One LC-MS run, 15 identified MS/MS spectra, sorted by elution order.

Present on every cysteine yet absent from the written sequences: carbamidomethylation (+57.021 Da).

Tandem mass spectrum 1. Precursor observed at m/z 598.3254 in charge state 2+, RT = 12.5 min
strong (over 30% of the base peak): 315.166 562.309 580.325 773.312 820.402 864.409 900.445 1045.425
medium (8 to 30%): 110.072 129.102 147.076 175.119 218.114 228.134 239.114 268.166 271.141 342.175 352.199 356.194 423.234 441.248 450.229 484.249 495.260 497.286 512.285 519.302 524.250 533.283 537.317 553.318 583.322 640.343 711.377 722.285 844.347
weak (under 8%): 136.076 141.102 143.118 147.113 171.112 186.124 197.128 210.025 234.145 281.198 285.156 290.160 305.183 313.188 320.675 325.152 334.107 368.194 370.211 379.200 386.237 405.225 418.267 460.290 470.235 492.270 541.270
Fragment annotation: 147.076 y1 +Q; 218.114 y2 +A; 315.166 y3 +P; 228.134 b2 +VQ; 370.211 b4 +AA; 441.248 b5 +A; 640.343 b7 +QA; 711.377 b8 +A; 352.199 b4-18; 423.234 b5-18; 268.166 internal AVP; 271.141 internal QAA; 313.188 internal AAAV; 342.175 internal QAAA
Possible peptides: {"VQAAAQAAAVPAQ": "99%"}
From protein: Prefoldin subunit 6 (PPAR00522_LOCUS5610, A0A7S0YAF3)
Measured neutral mass: 1194.636 Da
Residues the ladder does not order: V1-Q2, Q6-A7, A9-V10

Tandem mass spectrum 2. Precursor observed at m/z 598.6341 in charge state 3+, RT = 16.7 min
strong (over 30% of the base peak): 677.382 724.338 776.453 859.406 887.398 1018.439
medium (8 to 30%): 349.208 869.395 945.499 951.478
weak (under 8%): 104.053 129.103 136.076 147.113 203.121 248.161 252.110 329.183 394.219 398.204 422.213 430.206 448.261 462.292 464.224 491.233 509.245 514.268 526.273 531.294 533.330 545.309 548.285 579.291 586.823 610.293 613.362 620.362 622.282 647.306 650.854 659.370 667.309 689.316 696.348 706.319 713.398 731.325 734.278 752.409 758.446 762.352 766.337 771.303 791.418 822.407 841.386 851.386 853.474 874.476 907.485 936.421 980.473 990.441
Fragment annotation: 147.113 y1 +K; 248.161 y2 +T; 349.208 y3 +T; 462.292 y4 +L; 533.330 y5 +A; 620.362 y6 +S; 677.382 y7 +G; 776.453 y8 +V; 907.485 y9 +M; 422.213 b4; 509.245 b5 +S; 610.293 b6 +T; 667.309 b7 +G; 724.338 b8 +G; 887.398 b9 +Y; 1018.439 b10 +M; 659.370 y7-18; 758.446 y8-18; 491.233 b5-18; 706.319 b8-18; 869.395 b9-18; 622.282 b13-18(2+); 129.103 a2; 394.219 a4; 859.406 a9; 990.441 a10; 329.183 internal GSAL; 104.053 imm(M); 136.076 imm(Y)
Possible peptides: {"GVQHSTGGYMVGSALTTK": "99%"}
Measured neutral mass: 1792.880 Da
Residues the ladder does not order: G1-H4

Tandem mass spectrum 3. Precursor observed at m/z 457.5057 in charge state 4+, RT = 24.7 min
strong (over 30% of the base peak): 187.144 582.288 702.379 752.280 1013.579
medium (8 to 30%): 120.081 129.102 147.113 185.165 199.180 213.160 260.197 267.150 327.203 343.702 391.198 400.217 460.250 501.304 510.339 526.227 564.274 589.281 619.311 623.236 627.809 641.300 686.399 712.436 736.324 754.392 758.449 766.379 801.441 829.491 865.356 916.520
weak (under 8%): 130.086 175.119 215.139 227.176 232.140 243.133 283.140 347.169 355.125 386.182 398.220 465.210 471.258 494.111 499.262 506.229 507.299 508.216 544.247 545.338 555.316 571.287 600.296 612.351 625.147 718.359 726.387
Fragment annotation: 147.113 y1 +K; 260.197 y2 +L; 187.144 y3(2+) +I; 510.339 y4 +H; 758.449 y6 +TF; 829.491 y7 +A; 916.520 y8 +S; 1013.579 y9 +P; 215.139 b2 +TI; 129.102 y1-18; 130.086 y1-17; 386.182 internal TFH; 398.220 internal FHI; 400.217 internal GDKV; 641.300 internal PSATFH; 120.081 imm(F)
Possible peptides: {"TIEAGDKVPSATFHILK": "99%"}
From protein: Glutaredoxin-dependent peroxiredoxin (PPAR00522_LOCUS7270, A0A7S0YDU1)
Measured neutral mass: 1825.994 Da
Residues the ladder does not order: T1-I2, E3-V8, T12-F13

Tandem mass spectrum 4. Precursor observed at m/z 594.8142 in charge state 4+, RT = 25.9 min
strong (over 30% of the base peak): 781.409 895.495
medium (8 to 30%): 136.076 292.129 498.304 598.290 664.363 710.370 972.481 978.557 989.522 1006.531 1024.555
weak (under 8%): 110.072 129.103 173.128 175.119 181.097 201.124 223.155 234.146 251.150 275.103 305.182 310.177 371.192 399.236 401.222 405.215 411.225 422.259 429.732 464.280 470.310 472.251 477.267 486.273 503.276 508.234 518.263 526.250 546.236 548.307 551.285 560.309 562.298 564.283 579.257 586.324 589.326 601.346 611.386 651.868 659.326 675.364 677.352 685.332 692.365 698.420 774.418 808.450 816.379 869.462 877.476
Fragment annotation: 464.280 y4; 601.346 y5 +H; 201.124 y5(3+); 1024.555 y9; 989.522 y17(2+); 399.236 b3 +RLE; 498.304 b4 +V; 611.386 b5 +L; 698.420 b6 +S; 129.103 y1-18; 1006.531 y9-18; 470.310 a4; 110.072 imm(H)
Possible peptides: {"RLEVLSPCLHM[+15.9949]PPTQHFGLK": "90%"}
From protein: Lysine--tRNA ligase (PPAR00522_LOCUS17326, A0A7S0YMZ5)
Measured neutral mass: 2375.228 Da
Residues the ladder does not order: R1-E3, P7-M11, P12-Q15, F17-K20

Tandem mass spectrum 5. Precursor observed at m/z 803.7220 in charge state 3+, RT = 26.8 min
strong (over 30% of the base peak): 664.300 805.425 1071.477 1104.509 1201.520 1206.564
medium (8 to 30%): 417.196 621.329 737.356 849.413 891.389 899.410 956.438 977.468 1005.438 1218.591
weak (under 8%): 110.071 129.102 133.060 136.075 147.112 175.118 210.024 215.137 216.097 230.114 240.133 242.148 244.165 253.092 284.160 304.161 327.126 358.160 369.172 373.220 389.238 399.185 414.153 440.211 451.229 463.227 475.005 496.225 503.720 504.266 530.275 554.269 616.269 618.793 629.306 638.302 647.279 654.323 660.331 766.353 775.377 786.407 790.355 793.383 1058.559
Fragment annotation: 175.118 y1 +R; 664.300 y6; 849.413 y8 +GK; 977.468 y9 +Q; 1206.564 y11 +TQ; 616.269 b5; 891.389 b7 +FQ; 1005.438 b8 +N; 1104.509 b9 +V; 647.279 y6-17; 775.377 y7-17; 110.071 imm(H); 136.075 imm(Y)
Possible peptides: {"LSYHDFQNVVTQQGKPGGYDR": "90%"}
From protein: STT3/PglB/AglB core domain-containing protein (PPAR00522_LOCUS9186, A0A7S0YF07)
Measured neutral mass: 2408.144 Da
Residues the ladder does not order: L1-D5, F6-Q7, T11-Q12, G14-K15, P16-D20

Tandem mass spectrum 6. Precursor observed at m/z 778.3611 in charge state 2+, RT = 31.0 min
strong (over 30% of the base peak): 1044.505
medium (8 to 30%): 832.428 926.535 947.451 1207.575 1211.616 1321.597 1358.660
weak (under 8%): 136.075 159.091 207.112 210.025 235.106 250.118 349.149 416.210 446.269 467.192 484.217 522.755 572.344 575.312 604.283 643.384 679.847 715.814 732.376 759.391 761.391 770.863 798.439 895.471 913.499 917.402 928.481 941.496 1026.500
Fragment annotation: 446.269 y4; 575.312 y5 +E; 761.391 y6 +W; 832.428 y7 +A; 947.451 y8 +D; 1044.505 y9 +P; 522.755 y9(2+); 1207.575 y10 +Y; 604.283 y10(2+); 1321.597 y11 +N; 235.106 b2 +YA; 349.149 b3 +N; 1026.500 y9-18; 207.112 a2; 136.075 imm(Y); 159.091 imm(W)
Possible peptides: {"YANYPDAWETGIR": "99%"}
From protein: Starch synthase, chloroplastic/amyloplastic (PPAR00522_LOCUS18337, A0A7S0YPD4)
Measured neutral mass: 1554.708 Da
Residues the ladder does not order: Y1-A2, T10-R13

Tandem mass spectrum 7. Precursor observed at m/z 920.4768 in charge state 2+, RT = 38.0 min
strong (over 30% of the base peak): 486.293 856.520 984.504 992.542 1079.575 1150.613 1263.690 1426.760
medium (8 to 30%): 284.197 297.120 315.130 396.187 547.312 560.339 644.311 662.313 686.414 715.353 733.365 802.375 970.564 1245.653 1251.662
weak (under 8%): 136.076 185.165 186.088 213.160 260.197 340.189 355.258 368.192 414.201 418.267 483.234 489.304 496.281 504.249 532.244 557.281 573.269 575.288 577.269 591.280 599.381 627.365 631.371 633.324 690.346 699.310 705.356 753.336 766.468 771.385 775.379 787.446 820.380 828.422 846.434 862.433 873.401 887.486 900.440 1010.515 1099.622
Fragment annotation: 260.197 y2 +LK; 418.267 y4 +SA; 489.304 y5 +A; 560.339 y6 +A; 992.542 y10; 1079.575 y11 +S; 1150.613 y12 +A; 1263.690 y13 +L; 1426.760 y14 +Y; 315.130 b3 +EGQ; 414.201 b4 +V; 690.346 b6 +YL; 297.120 b3-18; 396.187 b4-18; 186.088 internal GQ; 504.249 internal PYTAA; 136.076 imm(Y)
Possible peptides: {"EGQVYLASPYTAAASALK": "99%"}
From protein: Aconitase/3-isopropylmalate dehydratase large subunit alpha/beta/alpha domain-containing protein (PPAR00522_LOCUS15009, A0A7S0YKB9)
Measured neutral mass: 1838.939 Da
Residues the ladder does not order: E1-Q3, P9-A12, S15-A16, L17-K18

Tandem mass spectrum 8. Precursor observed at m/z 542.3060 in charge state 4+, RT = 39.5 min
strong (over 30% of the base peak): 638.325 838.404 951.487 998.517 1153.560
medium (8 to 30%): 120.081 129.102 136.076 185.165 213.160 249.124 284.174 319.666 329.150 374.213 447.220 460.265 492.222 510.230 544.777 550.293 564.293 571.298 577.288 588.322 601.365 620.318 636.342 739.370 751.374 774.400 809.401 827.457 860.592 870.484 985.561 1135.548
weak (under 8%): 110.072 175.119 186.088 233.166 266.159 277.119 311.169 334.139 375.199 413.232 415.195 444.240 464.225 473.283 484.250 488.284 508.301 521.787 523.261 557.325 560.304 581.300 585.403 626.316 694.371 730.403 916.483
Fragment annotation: 284.174 y2 +HK; 484.250 y4 +AE; 638.325 y6 +PG; 319.666 y6(2+); 739.370 y7 +T; 1153.560 y11; 577.288 y11(2+); 213.160 b2 +VI; 129.102 y1-18; 266.159 y2-18; 523.261 y5-18; 620.318 y6-18; 1135.548 y11-18; 185.165 a2; 249.124 internal FE-28; 277.119 internal FE; 334.139 internal FEG; 447.220 internal IFEG; 492.222 internal PGAEH; 110.072 imm(H); 120.081 imm(F)
Possible peptides: {"VIFEGILLKPSMVTPGAEHK": "90%"}
From protein: Fructose-bisphosphate aldolase (A6XGS0)
Measured neutral mass: 2165.195 Da
Residues the ladder does not order: V1-I2, F3-K9, P10-V13, P15-G16, A17-E18, H19-K20

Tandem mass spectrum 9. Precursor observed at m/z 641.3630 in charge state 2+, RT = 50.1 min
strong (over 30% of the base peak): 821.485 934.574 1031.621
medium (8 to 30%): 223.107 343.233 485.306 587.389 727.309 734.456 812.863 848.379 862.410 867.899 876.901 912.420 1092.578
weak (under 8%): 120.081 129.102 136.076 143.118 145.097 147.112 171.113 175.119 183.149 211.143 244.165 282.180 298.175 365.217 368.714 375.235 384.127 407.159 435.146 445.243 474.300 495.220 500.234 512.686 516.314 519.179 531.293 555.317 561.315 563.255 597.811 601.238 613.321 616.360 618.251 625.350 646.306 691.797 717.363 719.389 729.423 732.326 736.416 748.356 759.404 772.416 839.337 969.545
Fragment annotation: 175.119 y1 +R; 375.235 y3 +LS; 474.300 y4 +V; 587.389 y5 +I; 734.456 y6 +F; 821.485 y7 +S; 934.574 y8 +L; 1031.621 y9 +P; 516.314 y9(2+); 223.107 a2; 183.149 internal PL-28; 211.143 internal PL; 298.175 internal PLS; 445.243 internal PLSF; 120.081 imm(F); 136.076 imm(Y)
Possible peptides: {"SYPLSFIVLSR": "99%"}
From protein: Uncharacterized protein (PPAR00522_LOCUS2750, A0A7S0ULY5)
Measured neutral mass: 1280.711 Da
Residues the ladder does not order: S1-Y2, L9-S10

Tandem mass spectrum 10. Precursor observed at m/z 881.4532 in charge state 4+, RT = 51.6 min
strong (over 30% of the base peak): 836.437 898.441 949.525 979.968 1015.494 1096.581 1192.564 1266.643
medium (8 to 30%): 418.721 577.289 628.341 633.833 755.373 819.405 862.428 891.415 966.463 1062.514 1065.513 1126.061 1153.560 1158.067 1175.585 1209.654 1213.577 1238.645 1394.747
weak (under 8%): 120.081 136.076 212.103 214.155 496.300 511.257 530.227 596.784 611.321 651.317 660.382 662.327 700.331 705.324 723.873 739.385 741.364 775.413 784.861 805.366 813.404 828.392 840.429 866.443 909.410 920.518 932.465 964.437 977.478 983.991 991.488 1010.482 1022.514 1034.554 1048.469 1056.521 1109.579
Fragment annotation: 496.300 y4; 611.321 y5 +D; 739.385 y6 +Q; 836.437 y7 +P; 418.721 y7(2+); 949.525 y8 +L; 1096.581 y9 +F; 1209.654 y10 +L; 1394.747 y12 +GQ; 1153.560 b9; 577.289 b9(2+); 1266.643 b10 +L; 633.833 b10(2+); 898.441 b15(2+); 979.968 b16(2+) +Y; 1015.494 b17(2+) +A; 819.405 y7-17; 1022.514 b8-17; 511.257 b8-18(2+); 1056.521 b18-17(2+); 530.227 internal PM[+15.9949]LGD; 662.327 internal PQDAHL; 120.081 imm(F); 136.076 imm(Y)
Possible peptides: {"VLREEQHFNLPM[+15.9949]LGDYAVGQLFLPQDAHLR": "90%"}
Measured neutral mass: 3521.784 Da
Residues the ladder does not order: V1-N9, P11-D15, G19-Q20, A27-R30

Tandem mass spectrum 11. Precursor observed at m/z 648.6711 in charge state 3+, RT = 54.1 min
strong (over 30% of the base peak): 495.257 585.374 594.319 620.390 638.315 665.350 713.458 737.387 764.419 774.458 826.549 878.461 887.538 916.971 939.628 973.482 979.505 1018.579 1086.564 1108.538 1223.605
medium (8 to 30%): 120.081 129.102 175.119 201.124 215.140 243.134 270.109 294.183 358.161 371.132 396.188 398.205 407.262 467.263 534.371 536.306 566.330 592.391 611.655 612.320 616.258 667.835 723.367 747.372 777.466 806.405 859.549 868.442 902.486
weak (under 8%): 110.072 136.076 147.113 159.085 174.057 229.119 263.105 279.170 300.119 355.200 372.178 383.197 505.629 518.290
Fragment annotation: 147.113 y1 +K; 294.183 y2 +F; 407.262 y3 +L; 536.306 y4 +E; 665.350 y5 +E; 764.419 y6 +V; 878.461 y7 +N; 979.505 y8 +T; 1108.538 y9 +E; 243.134 b2 +IE; 638.315 b6; 737.387 b7 +V; 129.102 y1-18; 518.290 y4-18; 215.140 a2; 358.161 internal VEE; 372.178 internal EEL; 396.188 internal PPSN; 398.205 internal PSNV; 495.257 internal PPSNV; 120.081 imm(F)
Possible peptides: {"IEPPSNVVETNVEELFK": "99%"}
From protein: Pyruvate dehydrogenase E1 component subunit alpha (PPAR00522_LOCUS11481, A0A7S0UY10)
Measured neutral mass: 1942.991 Da
Residues the ladder does not order: I1-E2, P3-N6

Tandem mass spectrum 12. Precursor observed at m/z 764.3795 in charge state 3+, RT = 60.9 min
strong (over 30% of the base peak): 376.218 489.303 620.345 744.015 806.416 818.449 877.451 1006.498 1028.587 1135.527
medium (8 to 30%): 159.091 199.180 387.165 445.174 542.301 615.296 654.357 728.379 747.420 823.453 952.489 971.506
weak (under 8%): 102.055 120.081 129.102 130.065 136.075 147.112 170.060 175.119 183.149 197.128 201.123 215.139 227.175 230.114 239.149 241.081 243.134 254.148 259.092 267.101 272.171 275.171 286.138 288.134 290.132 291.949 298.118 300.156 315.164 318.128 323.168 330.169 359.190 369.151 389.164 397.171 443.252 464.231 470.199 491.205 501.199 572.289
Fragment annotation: 147.112 y1 +K; 275.171 y2 +Q; 376.218 y3 +T; 489.303 y4 +I; 620.345 y5 +M; 806.416 y6 +W; 877.451 y7 +A; 1006.498 y8 +E; 1135.527 y9 +E; 227.175 b2 +LL; 443.252 b4 +TD; 728.379 b7 +VEG; 129.102 y1-18; 359.190 y3-17; 823.453 b8-18; 952.489 b9-18; 199.180 a2; 197.128 internal LT-18; 215.139 internal LT; 230.114 internal TQ; 241.081 internal EE-18; 243.134 internal LE; 259.092 internal EE; 286.138 internal VEG; 290.132 internal WM-28; 300.156 internal EGL; 318.128 internal WM; 387.165 internal EAW; 389.164 internal AWM; 102.055 imm(E); 159.091 imm(W)
Possible peptides: {"LLTDVEGLEWEEAWMITQK": "99%"}
From protein: Alpha-1,4 glucan phosphorylase (PPAR00522_LOCUS10682, A0A7S0V133)
Measured neutral mass: 2290.117 Da
Residues the ladder does not order: T3-D4, V5-G7, L8-W10

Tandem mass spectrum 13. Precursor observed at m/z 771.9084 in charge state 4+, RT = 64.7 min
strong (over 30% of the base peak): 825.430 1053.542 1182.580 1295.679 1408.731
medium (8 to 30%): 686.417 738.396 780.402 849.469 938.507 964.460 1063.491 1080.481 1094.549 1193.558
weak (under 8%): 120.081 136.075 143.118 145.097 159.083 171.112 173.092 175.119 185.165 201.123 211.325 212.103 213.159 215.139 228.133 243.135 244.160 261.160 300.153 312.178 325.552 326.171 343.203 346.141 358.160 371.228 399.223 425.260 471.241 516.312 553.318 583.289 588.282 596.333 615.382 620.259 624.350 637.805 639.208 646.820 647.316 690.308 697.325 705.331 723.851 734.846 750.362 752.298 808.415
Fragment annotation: 175.119 y1 +R; 312.178 y2 +H; 425.260 y3 +L; 553.318 y4 +Q; 624.350 y5 +A; 738.396 y6 +N; 825.430 y7 +S; 938.507 y8 +L; 1053.542 y9 +D; 1182.580 y10 +E; 1295.679 y11 +L; 1408.731 y12 +L; 173.092 b2 +AT; 808.415 y7-17; 583.289 y10-17(2+); 212.103 b3-18; 596.333 b7-18; 723.851 b14-18(2+); 780.402 b15-18(2+); 145.097 a2; 143.118 internal GI-28; 171.112 internal GI; 185.165 internal IV-28; 201.123 internal LS; 213.159 internal IV; 215.139 internal EI-28; 243.135 internal EI; 358.160 internal DEI; 471.241 internal LLED; 752.298 internal PHCDEI
Possible peptides: {"ATGTGILPHCDEIVLVLLEDLSNAQLHR": "90%"}
From protein: Importin N-terminal domain-containing protein (PPAR00522_LOCUS17982, A0A7S0VBW1)
Measured neutral mass: 3083.604 Da
Residues the ladder does not order: A1-T2, G3-V16

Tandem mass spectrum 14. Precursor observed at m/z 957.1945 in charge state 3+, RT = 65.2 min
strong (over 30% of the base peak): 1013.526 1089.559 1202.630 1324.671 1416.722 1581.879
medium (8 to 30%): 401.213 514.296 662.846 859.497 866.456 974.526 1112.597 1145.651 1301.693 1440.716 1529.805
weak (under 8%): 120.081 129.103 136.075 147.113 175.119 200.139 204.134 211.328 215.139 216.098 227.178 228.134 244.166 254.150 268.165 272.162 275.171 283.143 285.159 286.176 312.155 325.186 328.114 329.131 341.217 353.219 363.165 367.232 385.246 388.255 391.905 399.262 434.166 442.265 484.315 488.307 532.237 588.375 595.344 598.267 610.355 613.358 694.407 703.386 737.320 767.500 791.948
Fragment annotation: 147.113 y1 +K; 488.307 y4 +DLI; 1581.879 y13; 228.134 b2 +NL; 341.217 b3 +L; 442.265 b4 +T; 129.103 y1-18; 200.139 a2; 120.081 imm(F); 136.075 imm(Y)
Possible peptides: {"NLLTNSAVNTFLPEYEHVLLLDLIK": "90%"}
From protein: Uncharacterized protein (PPAR00522_LOCUS16371, A0A7S0VCD2)
Measured neutral mass: 2868.562 Da
Residues the ladder does not order: N1-L2, N5-L12, P13-L21, D22-I24
Likely interfering peptide: IVITGLGLCSVFGNDPDVFYDSLLAGK (3+, m/z 957.49): 204.134 y2; 275.171 y3; 388.255 y4; 484.315 b5; 767.500 b8; 866.456 y8; 1013.526 y9; 1112.597 y10; 1324.671 y12

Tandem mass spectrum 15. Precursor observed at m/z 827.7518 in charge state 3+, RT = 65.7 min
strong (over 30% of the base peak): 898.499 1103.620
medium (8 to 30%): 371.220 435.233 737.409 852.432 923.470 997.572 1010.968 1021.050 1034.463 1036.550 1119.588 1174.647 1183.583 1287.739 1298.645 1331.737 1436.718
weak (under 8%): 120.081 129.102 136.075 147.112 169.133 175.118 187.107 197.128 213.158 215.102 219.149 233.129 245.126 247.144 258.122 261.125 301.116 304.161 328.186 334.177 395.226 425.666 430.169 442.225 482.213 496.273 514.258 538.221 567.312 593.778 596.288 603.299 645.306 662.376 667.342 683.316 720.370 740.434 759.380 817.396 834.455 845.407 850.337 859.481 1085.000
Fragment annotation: 147.112 y1 +K; 395.226 y3 +FT; 496.273 y4 +T; 567.312 y5 +A; 737.409 y7 +GL; 852.432 y8 +D; 923.470 y9 +A; 1036.550 y10 +L; 1183.583 y11 +M[+15.9949]; 258.122 b2 +AW; 430.169 b4 +GD; 1298.645 b13; 129.102 y1-18; 662.376 y6-18; 1119.588 y11-64; 120.081 imm(F)
Possible peptides: {"AWGDSLGVGENVLM[+15.9949]LADGLATFTK": "90%"}
Measured neutral mass: 2480.234 Da
Residues the ladder does not order: A1-W2, G3-D4, S5-L13, G18-L19, F22-T23

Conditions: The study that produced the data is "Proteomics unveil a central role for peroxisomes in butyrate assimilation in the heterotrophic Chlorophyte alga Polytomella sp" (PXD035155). The sample was prepared from Polytomella sp. SAG 198.80. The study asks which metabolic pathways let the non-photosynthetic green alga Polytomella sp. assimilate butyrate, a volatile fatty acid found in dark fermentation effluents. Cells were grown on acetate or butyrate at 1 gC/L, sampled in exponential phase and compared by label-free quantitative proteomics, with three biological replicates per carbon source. Experimental condition: strain: SAG 198.80; material: cells; medium: HBP medium with butyrate (1 gC/L); time: exponential growth phase. Proteolysis: trypsin. The measurements were made on Q Exactive HF.